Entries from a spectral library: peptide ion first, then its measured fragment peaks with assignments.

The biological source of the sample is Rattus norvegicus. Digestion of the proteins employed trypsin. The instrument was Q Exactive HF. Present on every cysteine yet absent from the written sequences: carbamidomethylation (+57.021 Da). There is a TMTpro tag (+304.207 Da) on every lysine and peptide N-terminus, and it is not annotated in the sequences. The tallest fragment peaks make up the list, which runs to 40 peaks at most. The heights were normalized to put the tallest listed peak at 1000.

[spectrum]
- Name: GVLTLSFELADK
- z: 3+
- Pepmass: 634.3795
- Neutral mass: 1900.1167
m/z (Th), RA, Ion
120.081, 791, immonium F
157.133, 32, 
183.113, 49, 
197.128, 28, internal LT-H2O
207.113, 130, internal SF-CO
215.139, 52, internal LT
230.170, 56, 
233.180, 33, 
235.108, 90, internal SF
249.123, 37, internal FE-CO
277.118, 145, internal FE
284.160, 142, 
305.214, 80, tag ion
362.236, 46, b1
364.150, 69, internal SFE
388.288, 51, 
433.309, 34, a2
451.320, 397, y1
461.304, 256, b2
566.347, 621, y2
574.388, 521, b3
631.409, 41, 
637.384, 610, y3
657.425, 437, b4-H2O
675.436, 795, b4
742.514, 27, 
750.468, 238, y4
760.526, 34, a5
770.509, 237, b5-H2O
788.520, 323, b5
839.531, 105, 
857.541, 1000, b6-H2O
861.499, 34, y5-H2O
875.551, 471, b6
879.510, 81, y5
976.613, 36, 
1004.609, 99, b7-H2O
1022.621, 34, b7
1071.661, 31, 
1151.662, 166, b8
Est. probability: 99%

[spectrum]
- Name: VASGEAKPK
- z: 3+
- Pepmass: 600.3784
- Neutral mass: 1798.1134
m/z (Th), RA, Ion
230.170, 80, 
233.180, 65, 
305.214, 113, tag ion
314.180, 56, 
376.288, 58, a1
388.288, 77, 
404.283, 152, b1
442.273, 55, y7+++
451.320, 119, y1
475.319, 60, b2
548.373, 428, y2
628.356, 107, 
636.400, 85, 
699.429, 64, 
727.424, 117, 
748.415, 79, b5
826.463, 56, 
836.479, 52, 
875.457, 93, 
1051.713, 60, y4
1091.621, 372, 
1164.674, 56, 
1236.707, 61, 
1239.720, 55, 
1251.756, 171, b7
1325.809, 73, 
1396.848, 145, 
1406.813, 58, 
1413.835, 51, 
1460.829, 56, 
1476.848, 118, 
1478.849, 370, 
1483.868, 100, 
1485.873, 96, 
1486.875, 285, 
1506.845, 56, 
1567.949, 76, 
1638.985, 876, 
1642.996, 1000, 
1800.122, 880, 
Est. probability: 99%

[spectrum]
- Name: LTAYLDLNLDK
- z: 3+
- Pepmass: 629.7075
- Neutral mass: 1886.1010
m/z (Th), RA, Ion
136.076, 597, immonium Y
183.113, 49, 
200.139, 78, internal LN-CO
201.123, 119, internal LD-CO
228.134, 77, internal LN
229.118, 136, internal LD
230.170, 45, 
233.180, 33, 
249.160, 41, internal YL-CO
277.155, 31, internal YL
305.215, 86, tag ion
343.161, 38, internal DLN
388.288, 57, 
390.304, 32, a1
392.182, 100, internal YLD
418.299, 154, b1
451.320, 449, y1
501.336, 43, b2-H2O
519.346, 163, b2
562.388, 50, a3
565.344, 30, 
566.347, 730, y2
572.373, 117, b3-H2O
589.380, 38, 
590.383, 879, b3
679.431, 277, y3
689.415, 36, 
725.452, 126, a4
752.445, 43, 
753.447, 1000, b4
776.448, 128, y4-NH3
793.474, 211, y4
804.443, 41, 
866.530, 183, b5
889.531, 42, y5-NH3
980.555, 37, 
981.558, 962, b6
1004.559, 49, y6-NH3
1094.642, 52, b7
1208.683, 44, b8
Est. probability: 99%

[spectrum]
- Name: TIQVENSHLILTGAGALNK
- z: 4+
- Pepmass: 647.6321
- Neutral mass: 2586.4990
m/z (Th), RA, Ion
110.071, 174, immonium H
230.170, 40, 
305.214, 119, tag ion
323.225, 48, 
388.288, 103, 
406.262, 44, b1
451.320, 315, y1
519.345, 70, b2
548.336, 129, y2-NH3
565.362, 700, y2
576.331, 47, 
661.420, 47, y3-NH3
678.447, 158, y3
746.473, 74, b4
875.514, 69, b5
989.556, 69, b6
1058.580, 60, b7-H2O
1076.590, 244, b7
1168.631, 41, 
1185.654, 246, a8
1195.637, 191, b8-H2O
1213.649, 652, b8
1298.738, 106, a9
1308.716, 55, b9-H2O
1326.733, 958, b9
1411.823, 104, a10
1439.817, 1000, b10
1524.906, 42, a11
1552.901, 435, b11
1596.823, 61, 
1600.834, 44, 
1635.938, 257, b12-H2O
1653.949, 93, b12
1692.958, 239, b13-H2O
1710.971, 265, b13
1756.960, 106, 
1782.004, 177, b14
1821.016, 50, b15-H2O
1839.028, 385, b15
1910.066, 77, b16
Est. probability: 99%